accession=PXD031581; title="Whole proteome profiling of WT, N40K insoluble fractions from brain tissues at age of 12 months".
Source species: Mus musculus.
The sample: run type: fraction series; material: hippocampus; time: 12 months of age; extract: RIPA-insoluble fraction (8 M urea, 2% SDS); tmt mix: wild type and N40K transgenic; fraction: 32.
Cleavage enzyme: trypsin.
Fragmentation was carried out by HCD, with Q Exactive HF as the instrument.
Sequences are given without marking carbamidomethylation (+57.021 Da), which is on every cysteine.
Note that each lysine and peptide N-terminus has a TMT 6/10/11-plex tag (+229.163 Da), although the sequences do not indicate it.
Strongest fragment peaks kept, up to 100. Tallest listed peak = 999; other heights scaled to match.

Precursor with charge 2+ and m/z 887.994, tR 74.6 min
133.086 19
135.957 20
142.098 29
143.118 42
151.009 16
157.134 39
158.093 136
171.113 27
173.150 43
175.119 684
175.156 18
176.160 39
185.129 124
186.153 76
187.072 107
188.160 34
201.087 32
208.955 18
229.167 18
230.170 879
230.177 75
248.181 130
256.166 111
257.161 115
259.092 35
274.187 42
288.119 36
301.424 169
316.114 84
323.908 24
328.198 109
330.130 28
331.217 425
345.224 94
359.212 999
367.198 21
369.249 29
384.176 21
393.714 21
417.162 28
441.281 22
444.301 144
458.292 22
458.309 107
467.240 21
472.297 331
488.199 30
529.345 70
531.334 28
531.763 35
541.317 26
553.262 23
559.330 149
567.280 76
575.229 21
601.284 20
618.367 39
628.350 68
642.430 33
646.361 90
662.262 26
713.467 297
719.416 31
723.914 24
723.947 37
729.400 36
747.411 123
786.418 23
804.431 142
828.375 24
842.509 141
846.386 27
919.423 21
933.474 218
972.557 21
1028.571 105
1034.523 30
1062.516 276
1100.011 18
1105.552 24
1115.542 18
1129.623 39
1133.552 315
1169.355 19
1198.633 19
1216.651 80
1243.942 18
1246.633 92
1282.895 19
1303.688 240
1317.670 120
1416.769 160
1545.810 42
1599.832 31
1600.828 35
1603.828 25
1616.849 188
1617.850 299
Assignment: EISSTGEEALALAVR [0.99]
Mods: only the fixed ones; Monoisotopic mass: 1773.9675 Da; Intensity explained: 80%; Protein match: Nucleolar protein 6 (Nol6, Q8R5K4); Protein positions: 656-670
Explained peaks: AV-28 internal 143.118, AL-28 internal 157.134, y1-17 158.093, AV internal 171.113, y1 175.119, AL internal 185.129, GE internal 187.072, EA internal 201.087, whole tag 230.170, ALA internal 256.166, y2-17 257.161, EE internal 259.092, y2 274.187, TGE internal 288.119, GEE internal 316.114, y3-17 328.198, EEA internal 330.130, a1 331.217, y3 345.224, b1 359.212, ALAL internal 369.249, TGEE internal 417.162, y4-17 441.281, a2 444.301, y4 458.309, b2 472.297, y5 529.345, a3 531.334, b3-18 541.317, b3 559.330, a4 618.367, b4-18 628.350, y6 642.430, b4 646.361, y7 713.467, a5 719.416, b5-18 729.400, b5 747.411, b6-18 786.418, b6 804.431, y8 842.509, b7 933.474, y10 1028.571, a8 1034.523, b8 1062.516, a9 1105.552, b9-18 1115.542, y11 1129.623, b9 1133.552, y12-18 1198.633, y12 1216.651, b10 1246.633, y13 1303.688, b11 1317.670, y14 1416.769